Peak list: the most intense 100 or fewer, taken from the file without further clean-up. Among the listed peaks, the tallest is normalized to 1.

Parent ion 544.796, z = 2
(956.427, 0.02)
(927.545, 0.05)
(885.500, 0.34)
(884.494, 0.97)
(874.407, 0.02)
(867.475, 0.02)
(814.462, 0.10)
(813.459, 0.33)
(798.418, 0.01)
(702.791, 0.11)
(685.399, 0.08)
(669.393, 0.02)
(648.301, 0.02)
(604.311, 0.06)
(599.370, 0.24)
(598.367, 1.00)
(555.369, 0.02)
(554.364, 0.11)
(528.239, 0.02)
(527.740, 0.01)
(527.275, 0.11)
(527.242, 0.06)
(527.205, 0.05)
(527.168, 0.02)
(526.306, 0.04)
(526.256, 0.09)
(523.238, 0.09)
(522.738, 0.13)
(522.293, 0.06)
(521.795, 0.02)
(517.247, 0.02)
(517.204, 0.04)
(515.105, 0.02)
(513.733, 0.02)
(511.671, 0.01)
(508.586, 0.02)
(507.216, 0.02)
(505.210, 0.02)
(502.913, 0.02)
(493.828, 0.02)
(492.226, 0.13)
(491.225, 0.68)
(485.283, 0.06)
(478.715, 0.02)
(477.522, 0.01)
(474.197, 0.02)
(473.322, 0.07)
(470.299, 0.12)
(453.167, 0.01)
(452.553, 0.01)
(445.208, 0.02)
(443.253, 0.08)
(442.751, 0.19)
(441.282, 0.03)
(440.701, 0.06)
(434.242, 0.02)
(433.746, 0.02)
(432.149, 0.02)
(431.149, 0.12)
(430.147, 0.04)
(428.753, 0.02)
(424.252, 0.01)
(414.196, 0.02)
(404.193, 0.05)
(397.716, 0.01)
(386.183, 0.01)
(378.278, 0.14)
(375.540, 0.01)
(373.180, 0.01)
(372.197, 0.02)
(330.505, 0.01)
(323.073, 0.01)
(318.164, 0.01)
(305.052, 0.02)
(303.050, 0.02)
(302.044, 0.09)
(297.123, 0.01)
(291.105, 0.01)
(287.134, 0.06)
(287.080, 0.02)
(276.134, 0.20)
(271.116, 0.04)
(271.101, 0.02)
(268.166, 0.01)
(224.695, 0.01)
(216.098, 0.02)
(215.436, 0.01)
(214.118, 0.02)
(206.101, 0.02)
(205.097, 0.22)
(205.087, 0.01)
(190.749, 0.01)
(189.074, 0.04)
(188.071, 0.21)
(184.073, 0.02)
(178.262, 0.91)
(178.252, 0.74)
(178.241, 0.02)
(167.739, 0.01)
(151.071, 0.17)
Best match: RSQLISQAW
Probability: 0.99
Mods: none; Formula: C48H77N15O14; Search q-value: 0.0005; From protein: Gamma-tubulin complex component 6 (TUBGCP6, Q96RT7); Protein's organism: Homo sapiens; Observed mass: 1087.577 Da
Matched peaks: 205.097 = y1+ | 206.101 = y1+ isotope | 216.098 = internal SQ | 276.134 = y2+ | 287.134 = internal SQA | 372.197 = b3+ | 386.183 = y3-H2O+ | 404.193 = y3+ | 433.746 = b8-H2O++ | 434.242 = b8-NH3++ | 442.751 = b8++ | 443.253 = b8++ isotope | 474.197 = y4-NH3+ | 485.283 = b4+ | 491.225 = y4+ | 492.226 = y4+ isotope | 598.367 = b5+ | 599.370 = b5+ isotope | 604.311 = y5+ | 685.399 = b6+ | 813.459 = b7+ | 814.462 = b7+ isotope | 867.475 = b8-NH3+ | 884.494 = b8+ | 885.500 = b8+ isotope
Probable second peptide in the scan: KVNVIDNTW (2+, m/z 544.79): 441.282 = b4+ | 554.364 = b5+ | 648.301 = y5+ | 669.393 = b6+

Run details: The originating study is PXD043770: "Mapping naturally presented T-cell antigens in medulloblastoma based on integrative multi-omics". organism=Homo sapiens. Conditions of this sample: material: brain tumor tissue; clinical group: medulloblastoma; extract: HLA class I immunoprecipitation (W6/32). Which protease was used? None; the peptides were measured undigested. Precursors were fragmented using CID; instrument: Orbitrap Fusion Lumos.